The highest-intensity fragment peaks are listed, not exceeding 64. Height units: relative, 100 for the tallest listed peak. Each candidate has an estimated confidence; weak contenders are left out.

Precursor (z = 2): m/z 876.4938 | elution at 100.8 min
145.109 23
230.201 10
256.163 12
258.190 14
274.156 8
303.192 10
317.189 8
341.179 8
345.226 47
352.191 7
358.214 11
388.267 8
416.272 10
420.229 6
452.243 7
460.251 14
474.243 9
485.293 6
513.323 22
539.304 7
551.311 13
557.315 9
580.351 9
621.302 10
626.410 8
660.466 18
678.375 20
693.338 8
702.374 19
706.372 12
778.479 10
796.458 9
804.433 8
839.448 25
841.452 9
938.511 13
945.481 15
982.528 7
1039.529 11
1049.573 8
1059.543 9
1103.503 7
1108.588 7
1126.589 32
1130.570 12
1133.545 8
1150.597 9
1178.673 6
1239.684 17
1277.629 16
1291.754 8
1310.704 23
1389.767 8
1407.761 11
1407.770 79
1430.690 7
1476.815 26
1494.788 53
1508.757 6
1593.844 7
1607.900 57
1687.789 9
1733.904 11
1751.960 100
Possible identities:
1) (+144.10)-ISPALSTVHIEDIGR | 99%
Theoretical neutral mass: 1750.9699 Da
Error: +1.8 ppm
Backbone bonds with an ion: 10 of 14
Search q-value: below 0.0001
Measured neutral mass: 1750.973 Da
Residues whose order the peaks leave open: S6-T7, I10-E11, I13-R15
Marked peaks:
145.109 23 whole tag
230.201 10 a1
256.163 12 n/a
258.190 14 b1
274.156 8 n/a
303.192 10 n/a
317.189 8 n/a
341.179 8 n/a
345.226 47 b2
352.191 7 n/a
358.214 11 n/a
388.267 8 n/a
416.272 10 n/a
420.229 6 y7^2+
452.243 7 n/a
460.251 14 y4
474.243 9 n/a
485.293 6 n/a
513.323 22 b4
539.304 7 n/a
551.311 13 n/a
557.315 9 n/a
580.351 9 n/a
621.302 10 n/a
626.410 8 b5
660.466 18 n/a
678.375 20 n/a
693.338 8 n/a
702.374 19 y6
706.372 12 n/a
778.479 10 n/a
796.458 9 b7-18
804.433 8 n/a
839.448 25 y7
841.452 9 n/a
938.511 13 y8
945.481 15 n/a
982.528 7 n/a
1039.529 11 n/a
1049.573 8 n/a
1059.543 9 n/a
1103.503 7 n/a
1108.588 7 y10-18
1126.589 32 y10
1130.570 12 n/a
1133.545 8 n/a
1150.597 9 n/a
1178.673 6 n/a
1239.684 17 y11
1277.629 16 n/a
1291.754 8 n/a
1310.704 23 y12
1389.767 8 b12-18
1407.761 11 b12
1407.770 79 n/a
1430.690 7 n/a
1476.815 26 n/a
1494.788 53 y14
1508.757 6 n/a
1593.844 7 n/a
1607.900 57 n/a
1687.789 9 n/a
1733.904 11 n/a
1751.960 100 n/a

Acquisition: Sampled organism(s): Acidithiobacillus ferrooxidans ATCC 53993. The sample: strain: ATCC 53993; material: cells; itraq mix: control (114), adapted to 100 mM CdSO4 (115), 60 min shock in 75 mM CdSO4 (116). Protease used: trypsin. The peptides were measured on TripleTOF 5600.